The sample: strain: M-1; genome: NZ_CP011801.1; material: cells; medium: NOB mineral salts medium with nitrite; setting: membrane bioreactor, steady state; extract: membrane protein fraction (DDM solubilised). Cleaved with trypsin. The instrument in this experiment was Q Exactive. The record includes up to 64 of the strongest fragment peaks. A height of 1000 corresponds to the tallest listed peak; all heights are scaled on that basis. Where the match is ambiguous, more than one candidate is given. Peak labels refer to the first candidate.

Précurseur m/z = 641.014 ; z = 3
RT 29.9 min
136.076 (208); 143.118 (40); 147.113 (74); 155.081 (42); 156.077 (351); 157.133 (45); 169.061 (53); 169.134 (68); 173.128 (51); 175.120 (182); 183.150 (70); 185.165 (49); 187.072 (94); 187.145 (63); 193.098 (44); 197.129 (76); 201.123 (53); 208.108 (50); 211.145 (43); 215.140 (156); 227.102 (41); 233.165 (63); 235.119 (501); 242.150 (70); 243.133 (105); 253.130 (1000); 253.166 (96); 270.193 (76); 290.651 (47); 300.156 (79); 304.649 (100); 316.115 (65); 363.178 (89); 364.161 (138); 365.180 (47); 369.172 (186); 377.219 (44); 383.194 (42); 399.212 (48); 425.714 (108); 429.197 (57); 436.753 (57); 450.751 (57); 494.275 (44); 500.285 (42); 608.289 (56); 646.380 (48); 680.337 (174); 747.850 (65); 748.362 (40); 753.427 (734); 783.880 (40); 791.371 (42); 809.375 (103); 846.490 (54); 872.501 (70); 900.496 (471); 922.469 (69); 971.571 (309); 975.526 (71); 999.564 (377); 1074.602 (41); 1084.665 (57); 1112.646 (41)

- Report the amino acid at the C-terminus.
  H = histidine.

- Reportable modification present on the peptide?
  No, none.

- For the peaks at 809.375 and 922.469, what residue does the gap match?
  The gap amounts to 113.094; the matching residue is leucine or isoleucine (L/I) at residue mass 113.084.

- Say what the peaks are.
  - 156.077: y1
- 169.061: int EG-H2O
- 175.120: b3-H2O++
- 183.150: int PL-CO
- 187.072: int EG
- 211.145: int PL
- 215.140: int IE-CO
- 235.119: y2-H2O
- 242.150: int LQ
- 243.133: int IE
- 253.130: y2
- 253.166: b2-NH3
- 270.193: b2
- 300.156: int IEG
- 316.115: int EGE
- 363.178: y3-H2O
- 364.161: y3-NH3
- 377.219: b7++
- 429.197: int IEGE
- 450.751: b8++
- 494.275: y4
- 500.285: b9++
- 680.337: y6
- 753.427: b7
- 791.371: y7-H2O
- 809.375: y7
- 872.501: a8
- 900.496: b8
- 922.469: y8
- 971.571: a9
- 999.564: b9
- 1112.646: b10

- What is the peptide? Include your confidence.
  {"IRPLGTDFVIEGELQPH": "99%"}

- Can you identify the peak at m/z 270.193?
  m/z: 270.193 | Ion: b2 | Description: the first 2 residues (IR), charge 1+

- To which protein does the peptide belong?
  Riboflavin biosynthesis protein RibD (ribD, A0A0K2GFG4), residues 330 to 346.